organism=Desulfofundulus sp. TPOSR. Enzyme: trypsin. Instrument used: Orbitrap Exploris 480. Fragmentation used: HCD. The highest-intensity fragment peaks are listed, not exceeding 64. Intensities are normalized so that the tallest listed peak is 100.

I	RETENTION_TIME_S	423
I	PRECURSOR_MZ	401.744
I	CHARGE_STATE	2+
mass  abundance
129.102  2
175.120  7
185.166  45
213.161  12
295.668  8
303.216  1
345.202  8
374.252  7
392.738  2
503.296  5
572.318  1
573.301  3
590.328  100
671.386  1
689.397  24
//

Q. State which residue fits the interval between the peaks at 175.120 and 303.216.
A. The residue matching the gap of 128.096 is lysine (K), residue mass 128.095.

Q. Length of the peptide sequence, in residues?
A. It contains 7 residues.

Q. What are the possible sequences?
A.
1. IVSEAKR (near certain)

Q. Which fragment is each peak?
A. 175.120: y1 | 185.166: a2 | 213.161: b2 | 295.668: y5^2 | 303.216: y2 | 345.202: y6^2 | 374.252: y3 | 392.738: p-H2O^2 | 503.296: y4 | 572.318: y5-H2O | 573.301: y5-NH3 | 590.328: y5 | 671.386: y6-H2O | 689.397: y6

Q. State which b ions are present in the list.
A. b2.

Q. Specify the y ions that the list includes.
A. y1, y2, y3, y4, y5 and y6.

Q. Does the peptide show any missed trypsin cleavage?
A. 1 skipped, after K6.

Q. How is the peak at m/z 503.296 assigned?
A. The ion y4 accounts for m/z 503.296: the last 4 residues (EAKR), charge 1+.